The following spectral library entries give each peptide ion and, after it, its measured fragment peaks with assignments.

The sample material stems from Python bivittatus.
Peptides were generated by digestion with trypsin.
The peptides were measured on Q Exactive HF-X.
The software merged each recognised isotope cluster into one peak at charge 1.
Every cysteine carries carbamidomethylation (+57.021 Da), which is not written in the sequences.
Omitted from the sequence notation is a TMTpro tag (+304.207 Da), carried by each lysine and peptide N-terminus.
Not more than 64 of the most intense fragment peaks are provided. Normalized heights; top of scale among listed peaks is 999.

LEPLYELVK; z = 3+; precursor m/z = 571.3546
(110.07 29)|(119.05 44)|(120.08 45)|(136.08 991) [imm Y]|(147.04 14)
(159.09 50)|(183.15 26) [internal PL-CO]|(185.16 55) [internal LV-CO]|(197.13 21)|(211.14 17) [internal PL]
(213.16 18) [internal LV]|(215.14 34) [internal EL-CO]|(227.10 18) [internal EP]|(230.17 72)|(233.18 35)
(243.13 20) [internal EL]|(265.12 47) [internal YE-CO]|(274.17 12)|(275.70 12) [y2(2+)]|(276.09 28)
(293.11 221) [internal YE]|(305.21 76) [intact tag]|(323.23 19)|(374.21 16) [internal PLY]|(379.24 36)
(388.29 23)|(390.30 34) [a1]|(406.20 17) [internal LYE]|(406.26 18)|(418.30 186) [b1]
(434.29 13) [y1-NH3]|(450.32 26)|(451.32 837) [y1]|(460.77 33)|(461.30 20)
(493.30 13)|(503.25 41) [internal EPLY]|(508.34 16)|(519.35 27) [a2]|(520.31 30)
(546.34 17)|(547.34 694) [b2]|(549.39 16)|(550.39 633) [y2]|(552.37 12)
(553.80 24)|(564.40 22)|(644.39 252) [b3]|(663.47 188) [y3]|(729.48 156) [a4]
(739.47 36) [b4-H2O]|(756.47 19)|(757.48 999) [b4]|(774.50 28) [y4-H2O]|(792.52 85) [y4]
(892.55 47) [a5]|(920.54 187) [b5]|(955.58 25) [y5]|(1021.59 22) [a6]|(1049.58 317) [b6]
(1162.67 14) [b7]
Estimated probability: 99%

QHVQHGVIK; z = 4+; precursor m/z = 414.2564
(110.07 792) [imm H]|(167.09 23) [internal HG-CO]|(175.12 32)|(195.09 94) [internal HG]|(210.36 21)
(210.37 20)|(213.10 19)|(220.12 30)|(221.10 48)|(223.08 49)
(230.17 63)|(232.18 17)|(233.18 38)|(248.11 25)|(249.10 40)
(266.12 29) [internal QH]|(266.16 28)|(282.71 28) [y2(2+)]|(294.16 26) [internal HGV]|(305.21 135) [intact tag]
(306.12 58)|(321.21 23)|(322.24 48)|(323.15 48) [internal QHG]|(323.23 50)
(351.14 105)|(365.19 21) [internal HVQ]|(373.72 22)|(377.19 27)|(388.29 31)
(390.23 19) [b4-H2O(2+)]|(405.19 20)|(405.28 51) [a1]|(422.21 19) [internal VQHG]|(433.27 277) [b1]
(450.21 28)|(450.32 23)|(451.32 999) [y1]|(461.30 19)|(493.29 14)
(525.31 19)|(542.34 164) [a2]|(559.27 30)|(564.40 418) [y2]|(570.33 547) [b2]
(641.41 69) [a3]|(663.47 25) [y3]|(669.40 342) [b3]|(671.32 24)|(686.43 61)
(720.49 49) [y4]|(769.46 84) [a4]|(797.46 500) [b4]|(827.44 74)|(857.55 31) [y5]
(889.49 48)|(906.52 680) [a5]|(916.51 40) [b5-H2O]|(934.52 541) [b5]|(963.54 116) [a6]
(974.51 54) [b6-NH3]|(991.54 860) [b6]|(1062.61 319) [a7]|(1090.61 91) [b7]
Estimated probability: 99%

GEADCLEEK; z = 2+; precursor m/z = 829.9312
(110.07 32)|(173.15 17)|(175.12 16)|(179.17 18)|(230.17 161)
(232.18 37)|(233.18 77)|(284.12 17)|(305.21 108) [intact tag]|(323.23 36)
(362.24 44) [b1]|(388.29 42)|(450.32 14)|(451.32 239) [y1]|(463.28 24) [a2]
(491.28 101) [b2]|(525.28 12)|(534.32 13) [a3]|(562.32 43) [b3]|(580.36 109) [y2]
(628.35 11)|(677.34 208) [b4]|(691.39 24) [y3-H2O]|(709.40 106) [y3]|(728.39 19)
(746.36 15)|(765.93 12)|(797.92 11)|(809.38 29) [a5]|(822.38 10)
(822.49 43) [y4]|(827.40 16)|(837.37 98) [b5]|(859.45 16)|(892.46 12)
(922.46 40) [a6]|(950.46 79) [b6]|(982.52 130) [y5]|(1051.50 17) [a7]|(1079.50 144) [b7]
(1097.55 44) [y6]|(1168.58 61) [y7]|(1180.54 23) [a8]|(1208.54 136) [b8]|(1225.57 14)
(1226.55 37)|(1274.57 13)|(1297.62 11) [y8]|(1338.58 15)|(1348.62 16)
(1354.65 55)|(1426.68 31)|(1429.69 60)|(1480.70 68)|(1483.71 21)
(1485.72 87)|(1497.72 463)|(1502.73 783)|(1527.72 17)|(1567.84 33)
(1640.85 54)|(1658.85 999) [parent]
Estimated probability: 99%

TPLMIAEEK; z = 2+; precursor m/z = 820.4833
(110.07 42)|(173.15 33)|(183.15 39) [internal PL-CO]|(211.14 93) [internal PL]|(230.17 359)
(232.18 32)|(233.18 72)|(248.19 54)|(305.21 319) [intact tag]|(323.23 53)
(342.18 113) [internal PLM]|(362.24 189)|(362.27 48)|(378.27 196) [a1]|(388.25 45)
(388.29 90)|(406.26 998) [b1]|(418.30 77)|(420.24 70)|(440.28 60)
(451.32 415) [y1]|(455.27 50) [internal PLMI]|(468.28 117)|(508.34 61)|(526.31 32) [internal PLMIA]
(548.30 34)|(562.35 35) [y2-H2O]|(576.37 119)|(580.36 213) [y2]|(588.40 73) [a3]
(616.40 224) [b3]|(621.43 35)|(624.32 36)|(655.35 34) [internal PLMIAE]|(689.45 142)
(691.39 32) [y3-H2O]|(709.41 217) [y3]|(719.45 50) [a4]|(727.43 114)|(747.44 307) [b4]
(750.47 34)|(780.44 394) [y4]|(860.52 215) [b5]|(890.47 40)|(893.53 198) [y5]
(906.56 36)|(931.56 106) [b6]|(1005.54 59)|(1019.51 44)|(1024.57 140) [y6]
(1060.60 97) [b7]|(1078.58 175)|(1173.63 42)|(1189.64 84) [b8]|(1216.69 36) [y8-H2O]
(1234.70 522) [y8]|(1335.75 46)|(1410.80 65)|(1465.82 110)|(1479.81 149)
(1484.84 920)|(1595.93 34)|(1621.95 78)|(1639.96 999) [parent]
Estimated probability: 99%

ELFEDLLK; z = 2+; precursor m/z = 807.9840
(110.07 138)|(120.08 113) [imm F]|(136.08 35)|(155.07 54)|(157.10 14)
(173.15 13)|(175.12 33)|(179.17 22)|(230.17 154)|(232.18 33)
(233.13 15)|(233.18 78)|(248.19 13)|(288.20 12)|(305.21 119) [intact tag]
(323.22 158)|(388.29 45)|(406.26 46) [a1]|(418.30 16)|(434.26 269) [b1]
(451.32 356) [y1]|(519.35 36) [a2]|(547.34 161) [b2]|(564.40 139) [y2]|(569.27 20)
(666.41 35) [a3]|(677.49 197) [y3]|(694.41 111) [b3]|(730.32 19)|(732.33 29)
(753.37 18)|(792.52 101) [y4]|(795.46 12) [a4]|(823.45 108) [b4]|(827.37 23)
(829.38 35)|(903.55 14) [y5-H2O]|(914.40 13)|(916.41 26)|(921.56 76) [y5]
(938.48 390) [b5]|(1023.57 29) [a6]|(1051.56 228) [b6]|(1068.63 86) [y6]|(1136.65 14) [a7]
(1164.65 177) [b7]|(1181.71 82) [y7]|(1273.66 18)|(1310.75 43)|(1382.78 39)
(1385.80 52)|(1392.73 22)|(1420.72 31)|(1436.81 53)|(1439.82 26)
(1441.84 15)|(1442.83 28)|(1453.82 401)|(1458.84 639)|(1539.80 25)
(1567.79 71)|(1596.95 36)|(1614.96 999) [parent]|(2086.05 21)
Estimated probability: 99%

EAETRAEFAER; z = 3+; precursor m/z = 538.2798
(110.07 43)|(112.09 57) [imm R-NH3]|(115.09 35)|(116.07 50)|(120.08 49) [imm F]
(158.09 78) [y1-NH3]|(173.09 28) [internal AE-CO]|(175.12 459) [y1]|(201.09 41) [internal AE]|(230.17 23)
(233.18 31)|(241.13 38)|(251.15 19)|(269.12 35)|(287.14 30) [y2-NH3]
(304.16 21) [y2]|(305.21 18) [intact tag]|(323.22 21)|(358.17 26) [y3-NH3]|(375.20 33) [y3]
(431.22 28) [y7-NH3(2+)]|(434.26 91) [b1]|(446.25 33) [b5(2+)]|(451.32 28)|(458.23 20) [internal AETR]
(505.29 98) [b2]|(522.27 137) [y4]|(605.82 21)|(606.34 45) [a3]|(634.34 228) [b3]
(651.31 74) [y5]|(692.33 21)|(705.86 46)|(719.85 65)|(722.35 180) [y6]
(777.39 23)|(805.38 43)|(861.42 44) [y7-NH3]|(962.47 62) [y8-NH3]|(979.49 589) [y8]
(1005.46 24)|(1091.51 40) [y9-NH3]|(1091.56 87) [b7]|(1119.54 38)|(1152.54 19)
(1162.55 89) [y10-NH3]|(1179.57 202) [y10]|(1238.63 98) [b8]|(1249.58 58)|(1253.59 27)
(1278.57 67)|(1281.59 79)|(1281.67 58) [a9]|(1309.67 97) [b9]|(1362.63 19)
(1380.65 22)|(1434.66 162)|(1439.68 104)|(1451.69 840)|(1455.70 879)
(1480.69 98)|(1483.69 95)|(1567.79 23)|(1612.82 999) [parent]
Estimated probability: 99%